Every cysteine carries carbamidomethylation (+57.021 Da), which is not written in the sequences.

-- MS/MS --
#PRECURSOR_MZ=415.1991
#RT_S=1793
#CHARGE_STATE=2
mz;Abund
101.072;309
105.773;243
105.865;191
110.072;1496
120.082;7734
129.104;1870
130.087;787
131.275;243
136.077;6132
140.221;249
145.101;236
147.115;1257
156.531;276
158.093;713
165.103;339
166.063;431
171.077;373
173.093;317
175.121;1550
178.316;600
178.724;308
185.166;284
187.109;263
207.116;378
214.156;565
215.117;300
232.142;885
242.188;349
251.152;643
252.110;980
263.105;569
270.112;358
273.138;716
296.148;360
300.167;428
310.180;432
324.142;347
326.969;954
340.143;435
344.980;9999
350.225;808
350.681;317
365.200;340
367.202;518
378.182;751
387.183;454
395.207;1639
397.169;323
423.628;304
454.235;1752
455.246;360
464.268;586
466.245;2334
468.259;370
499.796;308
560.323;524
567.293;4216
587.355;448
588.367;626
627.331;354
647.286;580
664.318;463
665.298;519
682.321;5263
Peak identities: 175.121 y(1); 232.142 y(2); 395.207 y(3); 466.245 y(4); 567.293 y(5); 682.321 y(6); 263.105 b(2); 158.093 y(1)-NH3; 215.117 y(2)-NH3; 378.182 y(3)-NH3; 665.298 y(6)-NH3; 173.093 internal TA; 120.082 F immonium; 136.077 Y immonium
Peptide matches:
  FDTAYGR (0.99)
Calculated mass: 828.3766 Da
Mass error: +8.5 ppm
Matched intensity: 48%
Cleavages seen: 6 of 6
Measured neutral mass: 828.384 Da
Apparently also in the isolation window: VIHNYYSGYK/3 at m/z 415.21, with 147.115 y(1); 310.180 y(2); 350.225 b(3); 367.202 y(3); 454.235 y(4); 464.268 b(4); 627.331 b(5)

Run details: Proteolysis was carried out with trypsin. Note that the data were acquired on Orbitrap Fusion Lumos with HCD fragmentation.